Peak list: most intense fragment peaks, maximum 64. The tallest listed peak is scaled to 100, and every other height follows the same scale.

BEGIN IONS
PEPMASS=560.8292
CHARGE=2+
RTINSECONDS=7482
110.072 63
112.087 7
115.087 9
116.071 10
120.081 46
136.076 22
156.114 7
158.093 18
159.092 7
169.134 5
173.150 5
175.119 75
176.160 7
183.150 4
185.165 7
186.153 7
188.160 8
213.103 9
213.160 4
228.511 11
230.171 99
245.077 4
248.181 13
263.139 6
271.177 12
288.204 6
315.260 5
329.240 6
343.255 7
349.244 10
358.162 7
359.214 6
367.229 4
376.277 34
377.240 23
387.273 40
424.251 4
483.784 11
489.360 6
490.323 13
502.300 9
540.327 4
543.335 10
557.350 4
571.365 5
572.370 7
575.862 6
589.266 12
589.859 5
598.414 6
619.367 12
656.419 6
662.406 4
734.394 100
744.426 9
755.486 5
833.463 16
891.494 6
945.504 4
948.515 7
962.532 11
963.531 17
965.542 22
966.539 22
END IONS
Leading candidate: [+229.1629]-FIEDVLR (confidence 99%)
Mods: a TMT 6/10/11-plex tag on the N-terminus
Formula: C49[13C]4H86N11[15N]O14
Error: -4.7 ppm
Backbone bonds with an ion: 6 of 6
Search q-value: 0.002
Protein: Myosin light chain 1 (MLC1, P53141)
Peak annotations:
- b4, 734.394
- whole tag, 230.171
- y1, 175.119
- imm. F, 120.081
- y3, 387.273
- b1, 377.240
- y1-17, 158.093
- b5, 833.463
- b2, 490.323
- b3, 619.367
- y2-17, 271.177
- a1, 349.244
- y4, 502.300
- y6, 744.426
- internal IED, 358.162
- internal VL-28, 185.165
- imm. R-17, 112.087
- y2, 288.204
- internal ED, 245.077
- internal VL, 213.160

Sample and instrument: The specimen is from Saccharomyces cerevisiae. The sample: strain: BY4743 (diploid); material: isolated nuclei. Digestion: trypsin. MS used: Q Exactive.